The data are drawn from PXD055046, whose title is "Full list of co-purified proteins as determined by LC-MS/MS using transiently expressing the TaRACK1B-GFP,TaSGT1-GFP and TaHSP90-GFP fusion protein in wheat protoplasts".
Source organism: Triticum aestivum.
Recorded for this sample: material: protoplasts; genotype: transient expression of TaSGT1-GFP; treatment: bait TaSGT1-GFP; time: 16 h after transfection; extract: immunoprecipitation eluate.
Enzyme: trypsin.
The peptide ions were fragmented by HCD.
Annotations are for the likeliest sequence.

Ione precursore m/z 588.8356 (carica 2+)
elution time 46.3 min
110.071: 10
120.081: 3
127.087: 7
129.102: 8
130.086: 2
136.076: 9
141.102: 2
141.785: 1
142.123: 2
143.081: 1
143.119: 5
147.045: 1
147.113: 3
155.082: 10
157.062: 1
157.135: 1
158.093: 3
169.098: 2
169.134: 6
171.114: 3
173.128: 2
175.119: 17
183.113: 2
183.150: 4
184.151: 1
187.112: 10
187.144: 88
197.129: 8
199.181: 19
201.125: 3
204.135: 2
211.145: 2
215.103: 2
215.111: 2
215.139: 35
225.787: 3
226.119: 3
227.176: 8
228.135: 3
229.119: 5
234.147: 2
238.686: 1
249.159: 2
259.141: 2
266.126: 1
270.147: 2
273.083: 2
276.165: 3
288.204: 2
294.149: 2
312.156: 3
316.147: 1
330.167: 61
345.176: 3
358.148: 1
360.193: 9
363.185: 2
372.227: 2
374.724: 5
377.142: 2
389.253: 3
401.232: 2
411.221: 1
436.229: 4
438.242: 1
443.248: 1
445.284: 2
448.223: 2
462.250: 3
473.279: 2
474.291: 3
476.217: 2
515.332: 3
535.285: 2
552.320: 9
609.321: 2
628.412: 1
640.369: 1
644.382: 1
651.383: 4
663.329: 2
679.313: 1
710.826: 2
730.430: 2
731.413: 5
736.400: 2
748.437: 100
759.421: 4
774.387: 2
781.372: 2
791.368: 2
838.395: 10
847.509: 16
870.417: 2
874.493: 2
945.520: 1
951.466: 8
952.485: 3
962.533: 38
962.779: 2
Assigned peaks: 175.119: y1 +R; 276.165: y2 +T; 389.253: y3 +I; 552.320: y4 +Y; 651.383: y5 +V; 748.437: y6 +P; 374.724: y6 2+; 847.509: y7 +V; 962.533: y8 +D; 215.139: b2 +TL; 330.167: b3 +D; 158.093: y1-NH3; 259.141: y2-NH3; 372.227: y3-NH3; 535.285: y4-NH3; 730.430: y6-H2O; 731.413: y6-NH3; 197.129: b2-H2O; 312.156: b3-H2O; 411.221: b4-H2O; 187.144: a2; 201.125: int. LD-CO; 215.103: int. DV; 229.119: int. LD; 360.193: int. PVY; 473.279: int. PVYI; 136.076: immonium Y
Assignment: TLDVPVYITR (0.99)
Precursor mass error: +1.4 ppm; Bond coverage: 8 of 9; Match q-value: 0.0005; Order not fixed by the main ion series: T1-L2